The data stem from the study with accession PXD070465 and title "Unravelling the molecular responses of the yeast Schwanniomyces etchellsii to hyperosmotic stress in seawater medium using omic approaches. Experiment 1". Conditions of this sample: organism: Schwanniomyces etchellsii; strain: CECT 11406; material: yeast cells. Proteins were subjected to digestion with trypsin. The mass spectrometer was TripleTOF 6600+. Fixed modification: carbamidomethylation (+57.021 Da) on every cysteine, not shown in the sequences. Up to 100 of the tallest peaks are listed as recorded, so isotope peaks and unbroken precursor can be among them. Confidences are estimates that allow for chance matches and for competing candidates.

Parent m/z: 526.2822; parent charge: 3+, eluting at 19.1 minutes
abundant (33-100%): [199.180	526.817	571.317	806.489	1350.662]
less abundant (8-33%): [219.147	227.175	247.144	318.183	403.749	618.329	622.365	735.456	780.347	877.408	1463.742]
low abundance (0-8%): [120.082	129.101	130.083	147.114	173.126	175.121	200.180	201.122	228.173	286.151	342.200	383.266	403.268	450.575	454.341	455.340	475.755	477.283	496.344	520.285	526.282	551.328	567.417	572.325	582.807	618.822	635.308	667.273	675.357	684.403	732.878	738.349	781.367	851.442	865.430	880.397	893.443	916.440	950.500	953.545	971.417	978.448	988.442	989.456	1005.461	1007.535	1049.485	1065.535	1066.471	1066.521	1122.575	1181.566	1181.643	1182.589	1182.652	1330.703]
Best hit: LLDAVDEHIPTPTR
Assignment confidence: 99%
Runners-up: none
Modified residues: none
Theoretical neutral mass: 1575.8257 Da
Bond coverage: 9 of 13
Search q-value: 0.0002
Observed mass: 1575.825 Da
Order taken from the database: E7-H8, P10-T13
Annotated peaks:
y12: 1350.662
y5: 571.317
a2: 199.180
y13: 1463.742
b2: 227.175
y11^2+: 618.329
precursor^3+: 526.282
y10^2+: 582.807
b8: 893.443
y5 isotope: 572.325
y9: 1065.535
precursor-H2O^3+: 520.285
b3: 342.200
y6: 684.403
y1: 175.121
y8^2+: 475.755
y8: 950.500
Likely also present: VFAIAFTKR, charge 2, m/z 526.82; its peaks: b2 247.144, b3 318.183, y4 551.328, y5 622.365, y7 806.489